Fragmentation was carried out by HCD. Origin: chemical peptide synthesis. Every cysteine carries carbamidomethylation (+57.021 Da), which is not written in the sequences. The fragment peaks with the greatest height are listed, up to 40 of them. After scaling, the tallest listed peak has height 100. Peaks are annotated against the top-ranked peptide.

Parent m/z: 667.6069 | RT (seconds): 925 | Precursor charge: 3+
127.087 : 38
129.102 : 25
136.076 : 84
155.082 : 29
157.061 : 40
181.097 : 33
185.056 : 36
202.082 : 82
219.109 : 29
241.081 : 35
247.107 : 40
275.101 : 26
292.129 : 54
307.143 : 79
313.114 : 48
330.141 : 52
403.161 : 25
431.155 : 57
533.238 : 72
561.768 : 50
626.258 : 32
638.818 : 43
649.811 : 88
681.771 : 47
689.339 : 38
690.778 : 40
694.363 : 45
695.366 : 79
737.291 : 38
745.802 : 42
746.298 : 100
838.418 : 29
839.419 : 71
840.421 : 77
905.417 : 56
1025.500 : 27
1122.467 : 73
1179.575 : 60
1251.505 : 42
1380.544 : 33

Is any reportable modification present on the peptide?
No modifications to list.

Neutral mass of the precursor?
It comes to 1999.799 Da, via (m/z − 1.00728) × 3.

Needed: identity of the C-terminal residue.
Lysine, i.e. K.

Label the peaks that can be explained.
y1-H2O 129.10, imm. Y 136.08, b2-NH3 185.06, b2 202.08, internal-QY 292.13, y2 307.14, b3-NH3 313.11, b3 330.14, y4 533.24, y10++ 626.26, y11-H2O++ 681.77, y5 689.34, y11++ 690.78, y12-H2O++ 745.80, y12-NH3++ 746.30, y7 905.42, y9 1122.47, y10 1251.51, y11 1380.54

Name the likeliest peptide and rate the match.
SNQYQEEGCSERPECK - 99%

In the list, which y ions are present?
y2, y4, y5, y7, y9, y10 and y11.